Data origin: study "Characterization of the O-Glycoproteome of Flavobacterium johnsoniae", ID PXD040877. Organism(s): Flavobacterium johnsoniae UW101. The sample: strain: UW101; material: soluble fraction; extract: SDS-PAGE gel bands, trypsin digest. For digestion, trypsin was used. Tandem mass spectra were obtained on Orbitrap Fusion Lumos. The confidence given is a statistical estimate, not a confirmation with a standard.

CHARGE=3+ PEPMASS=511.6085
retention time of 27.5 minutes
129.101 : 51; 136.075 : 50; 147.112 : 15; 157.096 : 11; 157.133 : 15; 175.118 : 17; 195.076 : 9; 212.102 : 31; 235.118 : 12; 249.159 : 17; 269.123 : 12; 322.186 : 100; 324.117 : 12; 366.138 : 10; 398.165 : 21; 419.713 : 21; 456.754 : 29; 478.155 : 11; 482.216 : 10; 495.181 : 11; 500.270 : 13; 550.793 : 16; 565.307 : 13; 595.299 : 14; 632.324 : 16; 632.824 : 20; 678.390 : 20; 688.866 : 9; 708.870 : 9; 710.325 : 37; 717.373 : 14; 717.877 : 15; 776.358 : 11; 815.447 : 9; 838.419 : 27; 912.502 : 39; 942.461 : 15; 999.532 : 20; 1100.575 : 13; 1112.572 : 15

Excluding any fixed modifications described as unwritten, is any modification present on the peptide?
No, there is none to report.

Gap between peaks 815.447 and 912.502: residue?
With a residue mass of 97.053, proline (P) matches the gap of 97.055.

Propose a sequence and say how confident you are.
VGLYTSPHLKDFR
Confidence: very high
Other candidates: nothing close

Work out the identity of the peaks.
[(129.10, "a2"), (136.08, "imm(Y)"), (157.10, "b2"), (175.12, "y1"), (235.12, "internal PH"), (322.19, "y2"), (456.75, "y7^2"), (500.27, "y8^2"), (550.79, "y9^2"), (565.31, "y4"), (632.32, "y10^2"), (632.82, "y10^2 13C"), (678.39, "y5"), (688.87, "y11^2"), (708.87, "y12-NH3^2"), (717.37, "y12^2"), (717.88, "y12^2 13C"), (815.45, "y6"), (912.50, "y7"), (999.53, "y8"), (1100.58, "y9")]
Further peaks fit a co-eluting peptide: AIKDIFC(cam)R [z=2] - y3 482.22, y4 595.30, y5 710.33, y6 838.42